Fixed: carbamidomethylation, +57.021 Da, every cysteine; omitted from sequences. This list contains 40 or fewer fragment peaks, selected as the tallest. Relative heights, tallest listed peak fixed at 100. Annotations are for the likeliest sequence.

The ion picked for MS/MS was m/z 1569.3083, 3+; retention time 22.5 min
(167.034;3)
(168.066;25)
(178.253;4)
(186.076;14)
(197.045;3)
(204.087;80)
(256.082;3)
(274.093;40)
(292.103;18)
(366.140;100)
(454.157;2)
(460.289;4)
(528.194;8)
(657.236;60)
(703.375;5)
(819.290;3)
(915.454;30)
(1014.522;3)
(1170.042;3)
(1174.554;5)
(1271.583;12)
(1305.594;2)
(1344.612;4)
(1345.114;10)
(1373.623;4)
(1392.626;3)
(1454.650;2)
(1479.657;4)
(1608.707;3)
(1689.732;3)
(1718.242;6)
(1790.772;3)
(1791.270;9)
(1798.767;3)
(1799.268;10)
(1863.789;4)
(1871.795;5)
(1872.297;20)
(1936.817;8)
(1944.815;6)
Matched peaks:
460.289  y4
703.375  y6
915.454  y8
1014.522  y9
1174.554  y10
1305.594  y11
1392.626  y12
1479.657  y13
168.066  HexNAc-2H2O
186.076  HexNAc-H2O
204.087  HexNAc
274.093  NeuAc-H2O
292.103  NeuAc
366.140  HexHexNAc
528.194  Hex2HexNAc
657.236  HexHexNAcNeuAc
1170.042  Y0 2+
1271.583  Y1 2+
Assignment: GLTFQQNASSMCVPDQDTAIR plus an N-glycan near 2367 Da; its composition is open, probable
Precursor neutral mass: 4704.903 Da

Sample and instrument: The sample derives from Homo sapiens. Sample conditions: material: blood plasma IgG; clinical group: healthy control. The protease used was trypsin. The measurements used Orbitrap Fusion Lumos as the mass spectrometer and HCD for fragmentation.